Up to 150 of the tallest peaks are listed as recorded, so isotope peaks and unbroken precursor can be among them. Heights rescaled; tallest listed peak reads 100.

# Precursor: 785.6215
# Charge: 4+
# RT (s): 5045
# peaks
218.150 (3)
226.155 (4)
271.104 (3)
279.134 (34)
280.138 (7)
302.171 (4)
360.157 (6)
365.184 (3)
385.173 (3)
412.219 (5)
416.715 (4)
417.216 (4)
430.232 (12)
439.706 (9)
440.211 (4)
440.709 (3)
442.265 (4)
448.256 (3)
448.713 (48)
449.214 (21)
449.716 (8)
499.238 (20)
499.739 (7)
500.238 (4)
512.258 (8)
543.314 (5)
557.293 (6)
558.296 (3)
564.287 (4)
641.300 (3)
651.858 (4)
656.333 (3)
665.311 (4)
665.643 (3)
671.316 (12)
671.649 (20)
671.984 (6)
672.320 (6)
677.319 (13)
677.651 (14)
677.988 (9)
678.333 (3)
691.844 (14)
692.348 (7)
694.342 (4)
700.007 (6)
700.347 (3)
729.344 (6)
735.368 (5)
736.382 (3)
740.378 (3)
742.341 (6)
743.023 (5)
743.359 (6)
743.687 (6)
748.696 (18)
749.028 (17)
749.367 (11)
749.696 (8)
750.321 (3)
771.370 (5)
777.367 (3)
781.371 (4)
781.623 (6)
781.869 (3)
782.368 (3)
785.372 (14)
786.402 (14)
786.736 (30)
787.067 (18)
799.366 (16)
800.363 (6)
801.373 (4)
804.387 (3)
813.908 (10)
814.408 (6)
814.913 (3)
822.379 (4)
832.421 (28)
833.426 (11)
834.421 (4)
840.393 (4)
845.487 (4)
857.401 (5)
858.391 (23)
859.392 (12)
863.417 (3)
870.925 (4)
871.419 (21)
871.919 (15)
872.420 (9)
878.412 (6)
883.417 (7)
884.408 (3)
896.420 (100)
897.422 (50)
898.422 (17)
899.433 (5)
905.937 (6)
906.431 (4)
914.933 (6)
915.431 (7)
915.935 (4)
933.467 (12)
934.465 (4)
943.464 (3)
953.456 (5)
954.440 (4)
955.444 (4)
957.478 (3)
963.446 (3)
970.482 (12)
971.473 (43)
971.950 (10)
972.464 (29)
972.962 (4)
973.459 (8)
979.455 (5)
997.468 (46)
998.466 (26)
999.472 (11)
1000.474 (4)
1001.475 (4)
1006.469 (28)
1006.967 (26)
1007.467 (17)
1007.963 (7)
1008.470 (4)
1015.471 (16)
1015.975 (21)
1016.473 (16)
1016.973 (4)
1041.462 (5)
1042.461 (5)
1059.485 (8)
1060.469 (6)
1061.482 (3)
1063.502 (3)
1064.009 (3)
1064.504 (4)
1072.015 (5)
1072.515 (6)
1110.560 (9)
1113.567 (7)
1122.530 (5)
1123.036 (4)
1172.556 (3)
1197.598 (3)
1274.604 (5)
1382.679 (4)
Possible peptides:
1. KAIEN(deam)GDEIPKGEPFDSNSITPGTEFM(ox)AK | 98%
Mods: deamidation on N5 and oxidation on M27
Molecular formula: C136H211N33O50S
Calculated monoisotopic mass: 3138.4703 Da
Explained intensity: 73%
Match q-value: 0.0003
Stretches of unproven order: K1-E4, G6-D7, P10-E13, A28-K29
Peaks accounted for:
- 218.15: y2
- 365.18: y3
- 512.26: y4
- 641.30: y5
- 742.34: y6
- 799.37: y7
- 896.42: y8
- 448.71: y8²⁺
- 997.47: y9
- 499.24: y9²⁺
- 1110.56: y10
- 1197.60: y11
- 804.39: y22³⁺
- 442.27: b4
- 557.29: b5
- 729.34: b7
- 858.39: b8
- 971.47: b9
- 1382.68: b13
- 691.84: b13²⁺
- 740.38: b14²⁺
- 813.91: b15²⁺
- 871.42: b16²⁺
- 914.93: b17²⁺
- 971.95: b18²⁺
- 1015.47: b19²⁺
- 677.32: b19³⁺
- 1072.02: b20²⁺
- 1122.53: b21²⁺
- 748.70: b21³⁺
- 448.26: y4-CH4SO
- 735.37: y7-CH4SO
- 832.42: y8-CH4SO
- 878.41: y8-H2O
- 416.72: y8-CH4SO²⁺
- 439.71: y8-H2O²⁺
- 933.47: y9-CH4SO
- 979.46: y9-H2O
- 822.38: y15-NH3²⁺
- 953.46: b9-H2O
- 954.44: b9-NH3
- 905.94: b17-H2O²⁺
- 963.45: b18-NH3²⁺
- 1006.47: b19-H2O²⁺
- 1063.50: b20-NH3²⁺
- 781.37: parent-NH3⁴⁺
- 226.16: int(PK)
- 302.17: int(SIT)
- 360.16: int(PFD)
- 385.17: int(PGTE)
- 412.22: int(PKGE)
- 417.22: y8-CH4SO²⁺ 13C
- 440.21: y8-H2O²⁺ 13C
- 440.71: y8-H2O²⁺ 13C2
- 449.21: y8²⁺ 13C
- 449.72: y8²⁺ 13C2
- 499.74: y9²⁺ 13C
- 500.24: y9²⁺ 13C2
- 558.30: b5 13C
- 677.65: b19³⁺ 13C
- 677.99: b19³⁺ 13C2
- 692.35: b13²⁺ 13C
- 749.03: b21³⁺ 13C
- 749.37: b21³⁺ 13C2
- 749.70: b21³⁺ 13C3
- 781.62: parent-NH3⁴⁺ 13C
- 781.87: parent-NH3⁴⁺ 13C2
- 800.36: y7 13C
- 801.37: y7 13C2
- 814.41: b15²⁺ 13C
- 814.91: b15²⁺ 13C2
- 833.43: y8-CH4SO 13C
- 859.39: b8 13C
- 871.92: b16²⁺ 13C
- 872.42: b16²⁺ 13C2
- 897.42: y8 13C
- 898.42: y8 13C2
- 899.43: y8 13C3
- 906.43: b17-H2O²⁺ 13C
- 915.43: b17²⁺ 13C
- 915.94: b17²⁺ 13C2
- 934.47: y9-CH4SO 13C
- 955.44: b9-NH3 13C
- 998.47: y9 13C
- 999.47: y9 13C2
- 1000.47: y9 13C3
- 1006.97: b19-H2O²⁺ 13C
- 1007.47: b19-H2O²⁺ 13C2
- 1007.96: b19-H2O²⁺ 13C3
- 1015.98: b19²⁺ 13C
- 1016.47: b19²⁺ 13C2
- 1016.97: b19²⁺ 13C3
- 1064.01: b20-NH3²⁺ 13C
- 1064.50: b20-NH3²⁺ 13C2
- 1072.52: b20²⁺ 13C
- 1123.04: b21²⁺ 13C

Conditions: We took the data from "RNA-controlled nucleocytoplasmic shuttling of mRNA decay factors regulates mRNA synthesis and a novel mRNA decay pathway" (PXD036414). The sample was sourced from Saccharomyces cerevisiae. Proteolysis: trypsin. Instrument: Q Exactive; fragmentation: HCD.